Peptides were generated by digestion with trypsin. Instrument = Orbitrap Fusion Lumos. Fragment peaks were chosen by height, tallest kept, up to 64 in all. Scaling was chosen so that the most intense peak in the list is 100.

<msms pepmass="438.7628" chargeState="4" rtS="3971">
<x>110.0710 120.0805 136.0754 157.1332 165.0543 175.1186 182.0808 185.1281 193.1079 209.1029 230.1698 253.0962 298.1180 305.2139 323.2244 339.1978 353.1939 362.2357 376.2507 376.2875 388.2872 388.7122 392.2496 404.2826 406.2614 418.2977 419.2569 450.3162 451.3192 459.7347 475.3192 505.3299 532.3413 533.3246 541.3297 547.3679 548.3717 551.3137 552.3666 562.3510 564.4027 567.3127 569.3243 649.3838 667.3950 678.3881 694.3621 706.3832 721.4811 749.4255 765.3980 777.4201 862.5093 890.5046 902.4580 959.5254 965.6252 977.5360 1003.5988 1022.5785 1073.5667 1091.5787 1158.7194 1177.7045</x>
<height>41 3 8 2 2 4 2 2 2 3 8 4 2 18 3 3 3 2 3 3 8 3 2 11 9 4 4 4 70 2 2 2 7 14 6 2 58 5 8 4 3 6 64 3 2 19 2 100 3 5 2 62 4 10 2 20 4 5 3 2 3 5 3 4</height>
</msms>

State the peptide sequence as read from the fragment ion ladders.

The neutral mass is 1751.022 Da for the 4+ precursor at m/z 438.7628.

Here is the b series, read from the N-terminus and starting from a proton (1.007):
b1 406.2614: +405.2541 = T with the terminal +304.21
b2 569.3243: +163.0629 = Y
b3 706.3832: +137.0589 = H
b4 777.4201: +71.0369 = A
b5 890.5046: +113.0845 = L/I
b6 977.5360: +87.0314 = S
b7 1091.5787: +114.0427 = N
The gap from the last b ion to the whole peptide (MH+, less water) is 642.44, which corresponds to a stretch of undetermined residues

So far the sequence reads (tmtpro)-TYHALSN(642.44 Da), with masses in place of the unread parts. Each L may be isoleucine.

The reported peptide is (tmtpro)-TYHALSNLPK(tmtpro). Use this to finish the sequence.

642.44 Da is LPK(tmtpro), whose residues add up to 642.439.
Its calculated mass is 1751.023 Da, and the precursor gives 1751.022.

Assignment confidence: 0.99
Identified fragments:
imm(H)	110.0710
imm(Y)	136.0754
internal-AL-CO	157.1332
internal-AL	185.1281
internal-HA	209.1029
tag ion	305.2139
b1	406.2614
y1	451.3192
a2	541.3297
y2	548.3717
b2-H2O	551.3137
b2	569.3243
a3	678.3881
b3	706.3832
a4	749.4255
b4	777.4201
a5	862.5093
b5	890.5046
b6-H2O	959.5254
b6	977.5360
b7-H2O	1073.5667
b7	1091.5787